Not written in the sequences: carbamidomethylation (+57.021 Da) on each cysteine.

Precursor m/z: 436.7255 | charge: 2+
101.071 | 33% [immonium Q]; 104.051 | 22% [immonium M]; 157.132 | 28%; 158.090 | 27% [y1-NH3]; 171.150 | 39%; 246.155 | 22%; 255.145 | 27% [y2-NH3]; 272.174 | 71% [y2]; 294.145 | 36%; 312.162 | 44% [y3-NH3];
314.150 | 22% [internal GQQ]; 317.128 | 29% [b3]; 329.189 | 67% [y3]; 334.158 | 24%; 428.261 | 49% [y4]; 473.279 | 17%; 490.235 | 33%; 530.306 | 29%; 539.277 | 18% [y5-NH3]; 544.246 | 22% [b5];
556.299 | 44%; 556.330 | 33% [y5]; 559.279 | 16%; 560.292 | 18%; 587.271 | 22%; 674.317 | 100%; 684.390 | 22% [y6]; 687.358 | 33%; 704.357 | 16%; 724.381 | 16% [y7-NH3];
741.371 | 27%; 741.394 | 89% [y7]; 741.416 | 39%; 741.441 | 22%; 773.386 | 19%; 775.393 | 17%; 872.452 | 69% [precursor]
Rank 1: MGQQVGPR (0.99)
Modifications: none | Calculated monoisotopic mass: 871.4334 Da | Precursor mass error: +3.5 ppm | Explained intensity: 52% | Cleavages seen: 6 of 7 | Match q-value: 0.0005 | Observed mass: 871.436 Da

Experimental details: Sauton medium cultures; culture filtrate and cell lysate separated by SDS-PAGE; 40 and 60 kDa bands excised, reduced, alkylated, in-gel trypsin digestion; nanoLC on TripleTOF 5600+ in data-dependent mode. The proteins underwent trypsin digestion. MS instrument: TripleTOF 5600.